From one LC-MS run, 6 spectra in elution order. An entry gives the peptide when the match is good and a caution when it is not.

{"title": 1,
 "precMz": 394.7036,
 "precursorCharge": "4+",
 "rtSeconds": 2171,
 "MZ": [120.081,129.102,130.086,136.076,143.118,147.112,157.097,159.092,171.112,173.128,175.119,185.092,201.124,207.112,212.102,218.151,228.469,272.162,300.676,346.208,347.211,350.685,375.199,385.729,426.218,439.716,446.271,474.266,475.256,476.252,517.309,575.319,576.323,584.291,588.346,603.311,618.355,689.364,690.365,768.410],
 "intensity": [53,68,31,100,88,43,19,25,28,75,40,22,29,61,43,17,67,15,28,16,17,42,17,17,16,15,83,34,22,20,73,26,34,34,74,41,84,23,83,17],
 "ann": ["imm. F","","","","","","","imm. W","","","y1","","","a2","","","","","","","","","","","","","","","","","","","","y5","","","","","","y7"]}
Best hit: SFWHHLALSGHQR (confidence 75%)

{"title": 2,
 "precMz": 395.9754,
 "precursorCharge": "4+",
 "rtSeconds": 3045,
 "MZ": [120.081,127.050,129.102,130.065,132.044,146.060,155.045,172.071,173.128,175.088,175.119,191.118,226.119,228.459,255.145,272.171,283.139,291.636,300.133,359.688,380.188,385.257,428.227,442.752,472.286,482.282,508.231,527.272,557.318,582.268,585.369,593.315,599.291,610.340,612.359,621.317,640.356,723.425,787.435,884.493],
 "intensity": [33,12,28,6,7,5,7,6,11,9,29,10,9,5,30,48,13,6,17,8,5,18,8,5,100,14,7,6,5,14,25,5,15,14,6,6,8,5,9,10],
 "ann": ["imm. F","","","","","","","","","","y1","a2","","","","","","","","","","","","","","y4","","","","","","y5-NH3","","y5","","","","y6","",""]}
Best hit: AFSRPWLLQGHIR (confidence 90%)
Precursor error: -0.7 ppm
Cleavages seen: 4 of 12
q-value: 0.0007
Protein: Zinc finger protein SNAI2 (SNAI2, O43623)
Stretches of unproven order: A1-L7, G10-I12

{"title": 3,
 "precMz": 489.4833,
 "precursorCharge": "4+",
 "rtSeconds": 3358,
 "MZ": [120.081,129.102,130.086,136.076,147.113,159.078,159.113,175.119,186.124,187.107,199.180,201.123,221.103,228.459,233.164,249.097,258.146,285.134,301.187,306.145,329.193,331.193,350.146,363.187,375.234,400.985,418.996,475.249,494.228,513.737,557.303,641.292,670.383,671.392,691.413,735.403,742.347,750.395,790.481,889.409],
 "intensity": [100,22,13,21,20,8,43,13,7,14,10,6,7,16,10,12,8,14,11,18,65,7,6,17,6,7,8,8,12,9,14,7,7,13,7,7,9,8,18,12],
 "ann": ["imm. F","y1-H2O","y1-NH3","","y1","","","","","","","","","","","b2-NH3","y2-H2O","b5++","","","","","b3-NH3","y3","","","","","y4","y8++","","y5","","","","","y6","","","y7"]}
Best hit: QHTTTNVFHFTFMSEK (confidence 99%)
Precursor error: -0.1 ppm
Cleavages seen: 8 of 15
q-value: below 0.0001
Protein: Acyl-coenzyme A thioesterase 9, mitochondrial (ACOT9, Q9Y305)
Stretches of unproven order: Q1-T5, N6-F8, S14-E15

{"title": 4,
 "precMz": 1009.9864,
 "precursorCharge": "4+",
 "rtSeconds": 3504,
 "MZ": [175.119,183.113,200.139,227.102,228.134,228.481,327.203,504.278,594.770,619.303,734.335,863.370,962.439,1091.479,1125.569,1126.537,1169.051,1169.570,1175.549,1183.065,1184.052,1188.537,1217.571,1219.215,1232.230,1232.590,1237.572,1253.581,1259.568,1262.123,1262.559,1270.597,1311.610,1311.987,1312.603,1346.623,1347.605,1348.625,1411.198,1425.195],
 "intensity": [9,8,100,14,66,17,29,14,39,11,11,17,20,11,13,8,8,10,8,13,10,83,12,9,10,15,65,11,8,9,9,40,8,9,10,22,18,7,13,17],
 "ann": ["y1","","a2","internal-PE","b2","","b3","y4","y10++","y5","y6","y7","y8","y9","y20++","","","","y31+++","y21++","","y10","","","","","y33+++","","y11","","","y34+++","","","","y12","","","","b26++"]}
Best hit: NLVGETNEETSMRNPDRPTHLSLVSAPEVEDDSLER (confidence 90%)
Precursor error: +2.1 ppm
Cleavages seen: 15 of 35
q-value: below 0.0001
Protein: ATP-dependent RNA helicase DHX8 (DHX8, Q14562)
Stretches of unproven order: N1-L2, G4-E5, T6-P15, R17-V24, S33-E35

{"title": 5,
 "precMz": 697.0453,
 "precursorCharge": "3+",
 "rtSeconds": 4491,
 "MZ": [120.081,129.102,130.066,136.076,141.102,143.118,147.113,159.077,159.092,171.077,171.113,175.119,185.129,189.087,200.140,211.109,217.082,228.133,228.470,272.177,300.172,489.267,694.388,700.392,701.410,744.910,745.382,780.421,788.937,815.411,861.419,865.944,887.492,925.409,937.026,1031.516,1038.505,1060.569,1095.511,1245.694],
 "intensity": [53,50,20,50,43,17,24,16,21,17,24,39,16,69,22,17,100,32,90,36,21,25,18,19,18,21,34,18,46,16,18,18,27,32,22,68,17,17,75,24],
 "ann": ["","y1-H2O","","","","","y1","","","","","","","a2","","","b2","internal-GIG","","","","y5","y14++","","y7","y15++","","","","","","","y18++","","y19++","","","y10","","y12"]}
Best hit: SEVATLTAAGKEVMLVGIGDK (confidence 90%)
Precursor error: +0.2 ppm
Cleavages seen: 9 of 20
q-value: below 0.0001
Protein: ATP synthase F(1) complex subunit gamma, mitochondrial (ATP5F1C, P36542)
Stretches of unproven order: S1-E2, A4-L6, G10-K11, E12-M14, L15-V16, G17-D20

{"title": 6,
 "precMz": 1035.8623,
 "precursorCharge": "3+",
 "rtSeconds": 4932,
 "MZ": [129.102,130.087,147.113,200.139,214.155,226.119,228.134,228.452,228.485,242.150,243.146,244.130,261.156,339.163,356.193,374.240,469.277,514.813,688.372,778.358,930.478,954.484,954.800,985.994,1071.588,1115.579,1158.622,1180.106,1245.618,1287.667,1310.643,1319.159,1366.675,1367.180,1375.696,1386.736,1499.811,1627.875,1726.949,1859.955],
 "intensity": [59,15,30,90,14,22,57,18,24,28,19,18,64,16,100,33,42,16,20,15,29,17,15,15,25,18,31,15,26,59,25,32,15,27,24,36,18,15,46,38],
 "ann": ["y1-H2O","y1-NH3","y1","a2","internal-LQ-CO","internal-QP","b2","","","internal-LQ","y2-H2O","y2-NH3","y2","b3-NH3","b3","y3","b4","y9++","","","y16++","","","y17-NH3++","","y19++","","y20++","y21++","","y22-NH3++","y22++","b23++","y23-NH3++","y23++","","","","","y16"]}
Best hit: NLQLFMENKQPEDDLFDRLNTGILNK (confidence 90%)
Precursor error: +1.6 ppm
Cleavages seen: 11 of 25
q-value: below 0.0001
Protein: DNA topoisomerase 1 (TOP1, P11387)
Stretches of unproven order: N1-L2, N8-Q10, P11-D17, R18-I23

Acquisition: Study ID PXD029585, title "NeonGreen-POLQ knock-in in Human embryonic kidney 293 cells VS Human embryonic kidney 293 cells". Species: Homo sapiens. Nuclear extracts (5 mg) immunoprecipitated with mNeonGreen-Trap magnetic agarose beads, on-bead trypsin/LysC digestion, C18 StageTip desalting; label-free nanoLC-MS/MS on Orbitrap Exploris 480. The sample: strain: HEK-293T; material: nuclear extract; extract: mNeonGreen-Trap immunoprecipitation. Digestion of the proteins employed trypsin. The instrument was Orbitrap Exploris 480, and the fragmentation method was HCD.